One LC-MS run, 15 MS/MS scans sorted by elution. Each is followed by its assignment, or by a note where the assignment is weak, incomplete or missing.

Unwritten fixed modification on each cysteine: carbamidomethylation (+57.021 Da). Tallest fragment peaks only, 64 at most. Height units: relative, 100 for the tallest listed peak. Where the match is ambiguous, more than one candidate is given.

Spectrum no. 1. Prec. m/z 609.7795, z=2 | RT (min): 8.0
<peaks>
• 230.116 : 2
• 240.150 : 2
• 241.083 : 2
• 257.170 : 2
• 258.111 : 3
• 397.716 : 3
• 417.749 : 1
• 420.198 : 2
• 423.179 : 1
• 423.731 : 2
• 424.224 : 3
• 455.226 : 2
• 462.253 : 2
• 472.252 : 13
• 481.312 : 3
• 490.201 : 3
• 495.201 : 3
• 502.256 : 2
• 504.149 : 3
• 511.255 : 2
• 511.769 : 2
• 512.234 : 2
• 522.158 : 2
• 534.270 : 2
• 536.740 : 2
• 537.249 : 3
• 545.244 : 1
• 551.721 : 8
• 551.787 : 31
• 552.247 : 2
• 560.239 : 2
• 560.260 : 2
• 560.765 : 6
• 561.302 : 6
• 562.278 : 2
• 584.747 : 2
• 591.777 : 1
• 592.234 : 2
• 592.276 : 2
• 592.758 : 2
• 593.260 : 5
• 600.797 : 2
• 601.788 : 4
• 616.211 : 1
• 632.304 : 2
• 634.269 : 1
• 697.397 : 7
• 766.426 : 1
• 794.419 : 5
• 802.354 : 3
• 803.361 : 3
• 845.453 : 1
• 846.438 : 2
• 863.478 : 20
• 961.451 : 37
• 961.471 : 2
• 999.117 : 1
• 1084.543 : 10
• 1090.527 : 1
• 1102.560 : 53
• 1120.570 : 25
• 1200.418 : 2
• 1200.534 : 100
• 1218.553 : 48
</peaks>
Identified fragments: {"472.252": "y4+", "697.397": "y6+", "961.451": "y8+", "258.111": "b2+", "522.158": "b4+", "455.226": "y4-NH3+", "766.426": "y7-H3PO4+", "863.478": "y8-H3PO4+", "536.740": "y9-H2O++", "241.083": "b2-NH3+", "504.149": "b4-H2O+", "230.116": "a2+", "1218.553": "precursor+"}
Hits:
#1 QEPS[+79.9663]PKPNNK, 0.90
Precursor mass error: +0.2 ppm
Bonds covered: 3 of 9
Organism: Homo sapiens
Measured neutral mass: 1217.544 Da
Order taken from the database: Q1-E2, P3-S4, P5-K6, P7-K10

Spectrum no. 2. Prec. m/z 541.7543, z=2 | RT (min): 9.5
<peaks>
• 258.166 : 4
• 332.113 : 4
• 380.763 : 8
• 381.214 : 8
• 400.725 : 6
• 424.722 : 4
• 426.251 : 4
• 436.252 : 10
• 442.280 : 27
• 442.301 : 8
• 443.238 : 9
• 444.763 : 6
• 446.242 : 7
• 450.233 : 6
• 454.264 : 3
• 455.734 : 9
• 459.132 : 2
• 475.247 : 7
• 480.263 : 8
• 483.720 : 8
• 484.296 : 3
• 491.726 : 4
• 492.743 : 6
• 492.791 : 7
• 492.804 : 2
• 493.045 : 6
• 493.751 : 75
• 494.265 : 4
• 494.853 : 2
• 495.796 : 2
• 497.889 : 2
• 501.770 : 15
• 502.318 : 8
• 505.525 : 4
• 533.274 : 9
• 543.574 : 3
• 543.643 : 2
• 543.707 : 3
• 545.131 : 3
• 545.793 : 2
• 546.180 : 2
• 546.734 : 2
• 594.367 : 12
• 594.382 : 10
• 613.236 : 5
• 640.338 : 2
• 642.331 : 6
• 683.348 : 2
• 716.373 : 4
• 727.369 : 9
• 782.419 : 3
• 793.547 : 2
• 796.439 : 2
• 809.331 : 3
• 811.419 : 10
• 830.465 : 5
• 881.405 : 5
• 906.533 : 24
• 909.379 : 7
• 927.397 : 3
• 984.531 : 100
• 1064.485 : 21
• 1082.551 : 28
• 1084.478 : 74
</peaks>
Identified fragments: {"442.280": "y4+", "809.331": "b7+", "640.338": "y6-H3PO4+", "727.369": "y7-H3PO4+"}
Hits:
#1 TRSES[+79.9663]PAVR, 0.70
#2 TRS[+79.9663]ESPAVR, 0.15
The doubt is over which residue is modified.
Organism: Homo sapiens
Measured neutral mass: 1081.494 Da

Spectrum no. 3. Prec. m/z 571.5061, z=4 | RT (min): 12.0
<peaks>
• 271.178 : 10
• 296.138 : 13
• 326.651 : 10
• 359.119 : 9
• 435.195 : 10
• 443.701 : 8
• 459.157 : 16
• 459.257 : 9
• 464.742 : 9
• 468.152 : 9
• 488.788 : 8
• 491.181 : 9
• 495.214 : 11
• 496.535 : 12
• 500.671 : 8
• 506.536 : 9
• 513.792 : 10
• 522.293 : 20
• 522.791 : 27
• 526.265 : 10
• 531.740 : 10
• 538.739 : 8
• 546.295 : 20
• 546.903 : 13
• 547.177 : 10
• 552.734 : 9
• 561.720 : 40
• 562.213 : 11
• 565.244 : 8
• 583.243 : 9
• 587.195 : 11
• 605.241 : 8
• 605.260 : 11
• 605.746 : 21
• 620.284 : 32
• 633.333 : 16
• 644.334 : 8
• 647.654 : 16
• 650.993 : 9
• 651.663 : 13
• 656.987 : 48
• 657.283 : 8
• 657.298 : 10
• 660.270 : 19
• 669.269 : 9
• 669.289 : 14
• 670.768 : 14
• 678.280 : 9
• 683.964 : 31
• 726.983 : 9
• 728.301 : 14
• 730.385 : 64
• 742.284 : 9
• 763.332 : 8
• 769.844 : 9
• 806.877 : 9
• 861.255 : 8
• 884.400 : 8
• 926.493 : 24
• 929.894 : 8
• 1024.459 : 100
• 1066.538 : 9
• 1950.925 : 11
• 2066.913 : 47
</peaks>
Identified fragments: {"546.295": "y5+", "633.333": "y6+", "730.385": "y7+", "884.400": "y15++", "657.298": "y17+++", "2066.913": "y18+", "271.178": "y2-NH3+", "1066.538": "y10-NH3+", "806.877": "y14-H2O++"}
Hits:
#1 SEPSDHSRHS[+79.9663]PQQPSNGSLR, 0.60
#2 S[+79.9663]EPSDHSRHSPQQPSNGSLR, 0.10
#3 SEPSDHS[+79.9663]RHSPQQPSNGSLR, 0.10
#4 SEPS[+79.9663]DHSRHSPQQPSNGSLR, 0.05
The doubt is over which residue is modified.
Organism: Homo sapiens
Measured neutral mass: 2281.995 Da

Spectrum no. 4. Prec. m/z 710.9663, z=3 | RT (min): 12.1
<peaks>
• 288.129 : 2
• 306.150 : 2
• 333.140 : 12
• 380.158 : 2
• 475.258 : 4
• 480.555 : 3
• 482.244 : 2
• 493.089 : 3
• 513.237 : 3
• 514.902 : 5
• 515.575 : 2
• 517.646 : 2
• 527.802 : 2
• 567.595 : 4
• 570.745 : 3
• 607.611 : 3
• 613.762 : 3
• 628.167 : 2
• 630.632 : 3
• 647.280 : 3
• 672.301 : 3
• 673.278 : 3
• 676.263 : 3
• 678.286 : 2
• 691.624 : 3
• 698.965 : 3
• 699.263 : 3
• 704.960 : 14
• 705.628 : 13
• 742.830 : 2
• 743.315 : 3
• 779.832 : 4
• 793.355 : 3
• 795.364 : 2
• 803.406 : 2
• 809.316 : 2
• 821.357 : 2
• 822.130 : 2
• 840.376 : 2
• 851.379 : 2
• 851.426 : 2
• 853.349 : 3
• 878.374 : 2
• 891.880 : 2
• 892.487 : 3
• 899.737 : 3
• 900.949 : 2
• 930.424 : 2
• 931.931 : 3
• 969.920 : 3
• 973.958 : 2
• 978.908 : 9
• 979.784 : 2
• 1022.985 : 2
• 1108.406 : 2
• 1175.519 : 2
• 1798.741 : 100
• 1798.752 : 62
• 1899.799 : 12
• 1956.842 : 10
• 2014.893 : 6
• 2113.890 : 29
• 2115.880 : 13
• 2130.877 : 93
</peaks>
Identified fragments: {"475.258": "y5+", "742.830": "y14++", "1798.741": "y17+", "1899.799": "y18+", "1956.842": "y19+", "978.908": "y19++", "333.140": "b4+", "1108.406": "b12+", "647.280": "y12-NH3++", "969.920": "y19-H2O++", "779.832": "b16-H3PO4++", "704.960": "precursor-H2O+++", "2130.877": "precursor+"}
Hits:
#1 SSGTPGCSSGTERPQS[+79.9663]PGSSK, 0.75
#2 SSGTPGCS[+79.9663]SGTERPQSPGSSK, 0.05
#3 SSGTPGCSS[+79.9663]GTERPQSPGSSK, 0.05
The doubt is over which residue is modified.
Organism: Homo sapiens
Measured neutral mass: 2129.877 Da

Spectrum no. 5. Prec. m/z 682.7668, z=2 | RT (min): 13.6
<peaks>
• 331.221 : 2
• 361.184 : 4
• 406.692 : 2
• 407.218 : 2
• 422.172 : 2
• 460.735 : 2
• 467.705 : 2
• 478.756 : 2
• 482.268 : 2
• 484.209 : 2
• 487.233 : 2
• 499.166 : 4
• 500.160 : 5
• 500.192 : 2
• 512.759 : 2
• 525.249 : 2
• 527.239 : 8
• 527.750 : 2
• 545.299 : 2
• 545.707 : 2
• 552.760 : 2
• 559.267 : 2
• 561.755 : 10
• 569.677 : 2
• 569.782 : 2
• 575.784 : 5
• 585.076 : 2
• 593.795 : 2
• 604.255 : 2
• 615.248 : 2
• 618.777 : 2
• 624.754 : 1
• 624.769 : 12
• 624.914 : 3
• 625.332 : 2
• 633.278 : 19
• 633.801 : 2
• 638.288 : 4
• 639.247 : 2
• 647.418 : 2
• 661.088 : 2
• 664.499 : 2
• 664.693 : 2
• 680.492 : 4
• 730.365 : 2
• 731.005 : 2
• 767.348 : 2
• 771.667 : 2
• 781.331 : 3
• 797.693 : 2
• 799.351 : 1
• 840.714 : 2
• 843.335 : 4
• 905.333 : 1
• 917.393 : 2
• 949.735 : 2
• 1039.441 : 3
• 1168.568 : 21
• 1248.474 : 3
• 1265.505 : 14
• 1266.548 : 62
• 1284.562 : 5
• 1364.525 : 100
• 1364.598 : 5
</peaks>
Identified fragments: {"331.221": "y2+", "843.335": "y6+", "422.172": "y6++", "527.239": "y8++", "639.247": "y10++", "561.755": "y9-H3PO4++", "1364.525": "precursor+"}
Hits:
#1 SGS[+79.9663]PISS[+79.9663]EERR, 0.50
#2 SGS[+79.9663]PIS[+79.9663]SEERR, 0.40
The doubt is over which residue is modified.
Organism: Homo sapiens
Measured neutral mass: 1363.519 Da

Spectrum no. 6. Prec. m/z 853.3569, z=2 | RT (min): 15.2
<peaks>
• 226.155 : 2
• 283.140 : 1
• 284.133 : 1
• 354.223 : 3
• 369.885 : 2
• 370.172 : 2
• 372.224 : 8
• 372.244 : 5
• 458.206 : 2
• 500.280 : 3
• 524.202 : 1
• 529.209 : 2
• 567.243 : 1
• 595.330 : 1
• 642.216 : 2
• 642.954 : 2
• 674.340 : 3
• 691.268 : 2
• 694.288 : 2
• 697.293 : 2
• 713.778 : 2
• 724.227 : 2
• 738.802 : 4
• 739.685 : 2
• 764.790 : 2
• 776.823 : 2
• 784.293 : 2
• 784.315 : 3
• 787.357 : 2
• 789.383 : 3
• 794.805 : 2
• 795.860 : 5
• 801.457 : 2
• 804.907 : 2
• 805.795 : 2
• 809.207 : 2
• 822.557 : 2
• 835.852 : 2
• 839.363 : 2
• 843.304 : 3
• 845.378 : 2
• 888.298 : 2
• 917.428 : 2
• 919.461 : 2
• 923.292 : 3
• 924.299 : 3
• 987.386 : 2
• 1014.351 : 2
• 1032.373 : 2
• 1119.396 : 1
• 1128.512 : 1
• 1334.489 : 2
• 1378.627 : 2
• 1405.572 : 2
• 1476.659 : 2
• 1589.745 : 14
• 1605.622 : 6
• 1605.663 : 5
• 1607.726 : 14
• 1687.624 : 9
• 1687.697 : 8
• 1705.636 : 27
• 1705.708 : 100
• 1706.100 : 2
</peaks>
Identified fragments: {"372.224": "y4+", "500.280": "y5+", "674.340": "y7+", "789.383": "y8+", "917.428": "y9+", "1405.572": "y13+", "738.802": "y14++", "642.216": "b6+", "1032.373": "b9+", "1119.396": "b10+", "1334.489": "b12+", "694.288": "y13-H2O++", "1378.627": "y14-H3PO4+", "283.140": "b3-H2O+", "370.172": "b4-H3PO4+", "1014.351": "b9-H2O+", "1705.708": "precursor+"}
Hits:
#1 TQAS[+79.9663]SSFQDSSQPAGK, 0.45
#2 TQASSS[+79.9663]FQDSSQPAGK, 0.25
#3 TQASS[+79.9663]SFQDSSQPAGK, 0.15
The doubt is over which residue is modified.
Organism: Homo sapiens
Measured neutral mass: 1704.699 Da

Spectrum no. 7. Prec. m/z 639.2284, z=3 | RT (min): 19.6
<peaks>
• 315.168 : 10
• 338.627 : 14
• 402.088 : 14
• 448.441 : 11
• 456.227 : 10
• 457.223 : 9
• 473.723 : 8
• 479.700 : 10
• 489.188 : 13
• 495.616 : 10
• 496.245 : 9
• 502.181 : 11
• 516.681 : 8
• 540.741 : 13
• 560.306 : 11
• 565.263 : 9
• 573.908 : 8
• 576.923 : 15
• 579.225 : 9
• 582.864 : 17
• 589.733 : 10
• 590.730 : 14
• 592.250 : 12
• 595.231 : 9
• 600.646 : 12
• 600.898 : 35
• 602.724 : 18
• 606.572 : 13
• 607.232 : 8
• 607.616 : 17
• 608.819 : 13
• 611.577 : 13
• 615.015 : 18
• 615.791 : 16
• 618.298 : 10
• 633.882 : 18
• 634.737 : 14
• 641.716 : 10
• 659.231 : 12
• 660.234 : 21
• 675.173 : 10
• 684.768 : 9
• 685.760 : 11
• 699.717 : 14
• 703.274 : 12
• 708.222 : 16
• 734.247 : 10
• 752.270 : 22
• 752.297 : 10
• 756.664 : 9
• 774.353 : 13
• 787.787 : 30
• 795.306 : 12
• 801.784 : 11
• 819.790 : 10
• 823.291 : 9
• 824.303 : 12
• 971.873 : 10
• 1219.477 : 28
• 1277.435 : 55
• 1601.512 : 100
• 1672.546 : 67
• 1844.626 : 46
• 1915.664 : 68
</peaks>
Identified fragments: {"708.222": "y11++", "1601.512": "y12+", "1672.546": "y13+", "1844.626": "y15+", "315.168": "b4+", "595.231": "y4-H2O+", "774.353": "y7-H3PO4+", "579.225": "y10-H3PO4++", "659.231": "y11-H3PO4++", "699.717": "y11-NH3++", "752.270": "y12-H3PO4++", "787.787": "y13-H3PO4++", "606.572": "precursor-H3PO4+++", "1915.664": "precursor+"}
Hits:
#1 ATAAWCTDS[+79.9663]GSDDS[+79.9663]RR, 0.25
#2 ATAAWCTDS[+79.9663]GS[+79.9663]DDSRR, 0.25
#3 ATAAWCT[+79.9663]DSGSDDS[+79.9663]RR, 0.15
#4 ATAAWCT[+79.9663]DSGS[+79.9663]DDSRR, 0.15
The doubt is over which residue is modified.
Measured neutral mass: 1914.663 Da

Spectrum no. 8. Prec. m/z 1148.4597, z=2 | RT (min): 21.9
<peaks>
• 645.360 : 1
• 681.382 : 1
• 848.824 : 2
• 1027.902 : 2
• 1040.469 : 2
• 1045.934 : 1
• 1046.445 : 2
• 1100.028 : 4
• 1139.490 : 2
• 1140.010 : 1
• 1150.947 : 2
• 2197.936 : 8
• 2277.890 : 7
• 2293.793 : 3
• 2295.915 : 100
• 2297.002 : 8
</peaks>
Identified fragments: {"681.382": "y6+", "1040.469": "y9+", "2295.915": "precursor+"}
Hits:
#1 ELDQDMVT[+79.9663]EDEDDPGSHKR, 0.55
Measured neutral mass: 2294.905 Da

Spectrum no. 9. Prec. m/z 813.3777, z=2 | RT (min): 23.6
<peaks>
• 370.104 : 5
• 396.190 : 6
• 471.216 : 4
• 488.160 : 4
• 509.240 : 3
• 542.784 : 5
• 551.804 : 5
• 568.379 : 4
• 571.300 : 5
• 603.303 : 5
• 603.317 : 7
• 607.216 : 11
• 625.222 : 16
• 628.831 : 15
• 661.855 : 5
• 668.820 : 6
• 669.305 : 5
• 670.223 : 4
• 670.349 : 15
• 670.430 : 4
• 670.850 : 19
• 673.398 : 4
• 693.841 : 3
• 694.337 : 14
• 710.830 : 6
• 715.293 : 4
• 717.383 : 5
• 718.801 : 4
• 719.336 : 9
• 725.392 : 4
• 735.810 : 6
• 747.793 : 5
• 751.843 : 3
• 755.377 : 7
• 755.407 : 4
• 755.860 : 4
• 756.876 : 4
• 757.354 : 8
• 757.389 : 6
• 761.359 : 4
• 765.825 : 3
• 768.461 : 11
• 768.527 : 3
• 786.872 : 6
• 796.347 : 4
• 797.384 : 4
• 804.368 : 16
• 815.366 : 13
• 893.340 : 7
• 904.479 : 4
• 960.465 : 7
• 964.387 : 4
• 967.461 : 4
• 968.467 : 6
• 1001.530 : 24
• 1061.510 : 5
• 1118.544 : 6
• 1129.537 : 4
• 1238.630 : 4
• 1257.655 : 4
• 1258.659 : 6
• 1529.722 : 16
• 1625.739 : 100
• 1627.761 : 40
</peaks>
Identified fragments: {"603.303": "y5+", "904.479": "y8+", "1001.530": "y9+", "628.831": "y12++", "719.336": "y13++", "370.104": "b3+", "625.222": "b6+", "542.784": "y10-H2O++", "571.300": "y11-H2O++", "1238.630": "y12-H2O+", "670.349": "y13-H3PO4++", "710.830": "y13-NH3++", "761.359": "y14-NH3++", "607.216": "b6-H2O+", "804.368": "precursor-H2O++", "1625.739": "precursor+", "670.850": "y13-H3PO4++ 13C"}
Hits:
#1 STT[+79.9663]PGTPSTIETTPR, 0.55
#2 STTPGT[+79.9663]PSTIETTPR, 0.35
The doubt is over which residue is modified.
Organism: Homo sapiens
Measured neutral mass: 1624.741 Da

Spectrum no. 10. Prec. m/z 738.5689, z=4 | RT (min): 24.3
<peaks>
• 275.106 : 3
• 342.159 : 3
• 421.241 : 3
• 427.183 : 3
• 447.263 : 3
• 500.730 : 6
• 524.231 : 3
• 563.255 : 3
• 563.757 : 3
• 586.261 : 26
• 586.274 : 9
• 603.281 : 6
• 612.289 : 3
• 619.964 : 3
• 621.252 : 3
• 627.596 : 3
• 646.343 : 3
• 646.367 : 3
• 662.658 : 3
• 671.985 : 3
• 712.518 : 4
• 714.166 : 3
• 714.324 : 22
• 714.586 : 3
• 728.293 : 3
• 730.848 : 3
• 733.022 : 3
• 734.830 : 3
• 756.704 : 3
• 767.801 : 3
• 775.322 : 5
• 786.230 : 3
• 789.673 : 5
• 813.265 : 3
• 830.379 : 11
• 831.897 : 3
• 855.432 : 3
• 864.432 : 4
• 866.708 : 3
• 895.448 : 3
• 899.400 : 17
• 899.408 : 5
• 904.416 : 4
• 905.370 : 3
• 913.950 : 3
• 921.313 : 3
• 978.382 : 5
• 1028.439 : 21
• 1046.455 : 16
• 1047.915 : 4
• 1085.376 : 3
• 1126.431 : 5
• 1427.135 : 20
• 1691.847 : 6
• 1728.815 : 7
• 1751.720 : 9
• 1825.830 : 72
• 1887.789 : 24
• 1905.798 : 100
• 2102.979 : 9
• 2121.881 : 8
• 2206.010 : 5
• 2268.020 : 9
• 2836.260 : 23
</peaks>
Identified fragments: {"646.343": "y6+", "775.322": "y13++", "1751.720": "y15+", "1905.798": "y17+", "2121.881": "y19+", "586.261": "b6+", "342.159": "b7++", "830.379": "b8+", "1046.455": "b10+", "1887.789": "y17-H2O+", "904.416": "y17-H3PO4++", "2268.020": "y21-H3PO4+", "899.400": "b9-H2O+", "1028.439": "b10-H2O+", "563.255": "b11-H2O++", "563.757": "b11-H2O++ 13C"}
Hits:
#1 RGEGDAPFSEPGTTSTQRPS[+79.9663]S[+79.9663]PETATK, 0.35
#2 RGEGDAPFSEPGTTS[+79.9663]TQRPSS[+79.9663]PETATK, 0.25
#3 RGEGDAPFSEPGTTST[+79.9663]QRPSS[+79.9663]PETATK, 0.10
The doubt is over which residue is modified.
Measured neutral mass: 2950.246 Da

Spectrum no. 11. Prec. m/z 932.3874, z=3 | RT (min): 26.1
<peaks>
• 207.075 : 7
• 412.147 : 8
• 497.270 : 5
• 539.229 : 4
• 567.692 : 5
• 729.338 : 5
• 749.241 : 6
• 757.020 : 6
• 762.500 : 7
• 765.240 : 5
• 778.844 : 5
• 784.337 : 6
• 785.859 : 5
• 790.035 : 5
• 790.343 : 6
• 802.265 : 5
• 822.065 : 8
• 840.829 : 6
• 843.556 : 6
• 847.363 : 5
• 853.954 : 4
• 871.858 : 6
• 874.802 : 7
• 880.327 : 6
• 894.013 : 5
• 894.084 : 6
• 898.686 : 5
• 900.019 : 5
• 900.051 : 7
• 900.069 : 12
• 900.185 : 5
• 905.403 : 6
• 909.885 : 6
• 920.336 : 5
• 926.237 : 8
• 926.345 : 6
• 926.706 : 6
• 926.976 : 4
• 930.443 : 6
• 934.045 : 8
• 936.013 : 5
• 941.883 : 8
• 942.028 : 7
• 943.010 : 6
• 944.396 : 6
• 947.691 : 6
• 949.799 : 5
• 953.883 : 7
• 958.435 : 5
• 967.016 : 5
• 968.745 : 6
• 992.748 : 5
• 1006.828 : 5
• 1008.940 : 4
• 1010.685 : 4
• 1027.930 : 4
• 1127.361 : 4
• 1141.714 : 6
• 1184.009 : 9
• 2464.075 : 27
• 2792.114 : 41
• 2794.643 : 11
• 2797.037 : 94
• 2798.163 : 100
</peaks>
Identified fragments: -
Hits: no peptide assigned
Measured neutral mass: 2794.140 Da

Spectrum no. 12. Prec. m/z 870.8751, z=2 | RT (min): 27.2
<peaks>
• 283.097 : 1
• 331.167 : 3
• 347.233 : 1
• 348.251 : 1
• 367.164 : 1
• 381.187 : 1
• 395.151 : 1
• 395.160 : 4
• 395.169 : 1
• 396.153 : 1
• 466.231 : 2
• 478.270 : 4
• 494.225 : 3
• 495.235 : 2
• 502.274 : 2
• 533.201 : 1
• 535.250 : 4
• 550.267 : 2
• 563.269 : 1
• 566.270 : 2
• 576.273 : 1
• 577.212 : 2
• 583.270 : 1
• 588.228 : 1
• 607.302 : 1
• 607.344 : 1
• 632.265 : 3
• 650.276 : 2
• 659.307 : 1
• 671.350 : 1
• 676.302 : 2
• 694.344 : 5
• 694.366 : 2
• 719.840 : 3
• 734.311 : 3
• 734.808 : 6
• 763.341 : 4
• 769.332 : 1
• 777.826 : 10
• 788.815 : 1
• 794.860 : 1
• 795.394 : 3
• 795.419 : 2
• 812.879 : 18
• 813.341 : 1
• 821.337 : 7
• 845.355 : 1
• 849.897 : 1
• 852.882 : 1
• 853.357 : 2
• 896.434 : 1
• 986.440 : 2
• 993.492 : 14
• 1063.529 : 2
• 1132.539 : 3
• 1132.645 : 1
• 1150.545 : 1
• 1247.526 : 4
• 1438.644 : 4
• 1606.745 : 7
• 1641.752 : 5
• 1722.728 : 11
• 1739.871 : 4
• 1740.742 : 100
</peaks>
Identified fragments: {"347.233": "y3+", "478.270": "y4+", "694.344": "y6+", "795.394": "y7+", "896.434": "y8+", "993.492": "y9+", "1247.526": "y11+", "734.311": "y13++", "777.826": "y14++", "821.337": "y15++", "331.167": "b4+", "494.225": "b5+", "650.276": "b7-H3PO4+", "466.231": "a5+", "1740.742": "precursor+", "395.160": "SSGY internal"}
Hits:
#1 VSSGYSS[+79.9663]PTTSEMSIK, 0.65
#2 VSSGYS[+79.9663]SPTTSEMSIK, 0.35
The doubt is over which residue is modified.
Organism: Homo sapiens
Measured neutral mass: 1739.736 Da

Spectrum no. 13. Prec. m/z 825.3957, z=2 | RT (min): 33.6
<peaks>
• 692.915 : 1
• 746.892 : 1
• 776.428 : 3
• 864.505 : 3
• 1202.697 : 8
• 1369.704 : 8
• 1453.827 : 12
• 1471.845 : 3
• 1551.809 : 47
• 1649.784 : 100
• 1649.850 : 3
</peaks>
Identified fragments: {"864.505": "y7+", "1202.697": "y11+", "1369.704": "y12+", "692.915": "y13-H3PO4++", "1649.784": "precursor+"}
Hits:
#1 S[+79.9663]LS[+79.9663]PVAAPPLREPR, 0.90
Precursor mass error: +1.8 ppm
Bonds covered: 3 of 13
Organism: Homo sapiens
Measured neutral mass: 1648.777 Da
Order taken from the database: S1-L2, P4-A7, P8-R14

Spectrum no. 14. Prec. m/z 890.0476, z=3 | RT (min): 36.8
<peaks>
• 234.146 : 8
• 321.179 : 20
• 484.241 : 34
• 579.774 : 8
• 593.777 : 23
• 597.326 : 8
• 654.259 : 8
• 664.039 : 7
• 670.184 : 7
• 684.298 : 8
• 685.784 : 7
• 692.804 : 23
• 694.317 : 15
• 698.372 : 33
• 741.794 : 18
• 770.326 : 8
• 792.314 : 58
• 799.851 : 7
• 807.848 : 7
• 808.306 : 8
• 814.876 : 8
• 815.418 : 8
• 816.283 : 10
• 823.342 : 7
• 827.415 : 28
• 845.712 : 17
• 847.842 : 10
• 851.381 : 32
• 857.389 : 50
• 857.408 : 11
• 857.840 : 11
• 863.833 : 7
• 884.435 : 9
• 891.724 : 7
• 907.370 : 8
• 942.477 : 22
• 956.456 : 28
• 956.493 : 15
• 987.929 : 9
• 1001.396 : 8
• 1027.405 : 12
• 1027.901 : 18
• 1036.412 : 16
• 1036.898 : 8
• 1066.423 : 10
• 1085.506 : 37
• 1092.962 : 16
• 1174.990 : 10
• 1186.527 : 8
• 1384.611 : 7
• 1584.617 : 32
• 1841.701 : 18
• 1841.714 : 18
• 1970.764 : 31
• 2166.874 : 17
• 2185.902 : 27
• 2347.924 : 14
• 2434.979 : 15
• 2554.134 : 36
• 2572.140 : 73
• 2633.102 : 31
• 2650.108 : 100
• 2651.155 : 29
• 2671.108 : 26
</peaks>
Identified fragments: {"234.146": "y2+", "321.179": "y3+", "484.241": "y4+", "597.326": "y5+", "698.372": "y6+", "827.415": "y7+", "956.456": "y8+", "1085.506": "y9+", "863.833": "y14++", "1001.396": "y16++", "823.342": "y20+++", "942.477": "b8+", "1186.527": "b10+", "593.777": "b10++", "741.794": "b12++", "792.314": "b13++", "1841.714": "b15+", "1970.764": "b16+", "1036.412": "b17++", "1092.962": "b18++", "2347.924": "b19+", "2434.979": "b20+", "1384.611": "b12-H3PO4+", "692.804": "b12-H3PO4++", "807.848": "b14-H3PO4++", "847.842": "b14-H2O++", "1027.405": "b17-H2O++", "1027.901": "b17-NH3++", "2166.874": "b18-H2O+", "857.389": "precursor-H3PO4+++"}
Hits:
#1 SLLSHEFQDET[+79.9663]DTEEETLYSSK, 0.55
#2 SLLSHEFQDETDT[+79.9663]EEETLYSSK, 0.30
#3 S[+79.9663]LLSHEFQDETDTEEETLYSSK, 0.10
The doubt is over which residue is modified.
Organism: Homo sapiens
Measured neutral mass: 2667.121 Da

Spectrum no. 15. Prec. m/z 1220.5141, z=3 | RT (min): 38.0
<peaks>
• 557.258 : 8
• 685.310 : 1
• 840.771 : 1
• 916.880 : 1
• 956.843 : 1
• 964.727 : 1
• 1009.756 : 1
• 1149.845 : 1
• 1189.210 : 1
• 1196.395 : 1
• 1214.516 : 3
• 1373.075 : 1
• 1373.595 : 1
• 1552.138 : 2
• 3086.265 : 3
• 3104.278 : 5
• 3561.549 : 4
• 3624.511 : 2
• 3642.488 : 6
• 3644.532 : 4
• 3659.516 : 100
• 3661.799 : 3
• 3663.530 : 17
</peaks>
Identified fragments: {"557.258": "y5+", "685.310": "y6+", "1373.075": "b24++", "1552.138": "b27++", "3086.265": "b27-NH3+", "1214.516": "precursor-H2O+++", "3659.516": "precursor+"}
Hits:
#1 QLHLEGAS[+79.9663]LELSDDDTESKTS[+79.9663]DVNETQPPQSE, 0.05
#2 QLHLEGAS[+79.9663]LELSDDDTES[+79.9663]KTSDVNETQPPQSE, 0.05
#3 QLHLEGAS[+79.9663]LELS[+79.9663]DDDTESKTSDVNETQPPQSE, 0.05
#4 QLHLEGASLELS[+79.9663]DDDTESKTS[+79.9663]DVNETQPPQSE, 0.05
The doubt is over which residue is modified.
Measured neutral mass: 3658.520 Da

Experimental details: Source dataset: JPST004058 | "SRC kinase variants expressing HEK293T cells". The sample was obtained from Homo sapiens. Experimental condition: strain: HEK293T; material: cell lysate; extract: TiO2 phosphopeptide enrichment; genotype: GFP only (control). Peptides were produced with trypsin as the protease.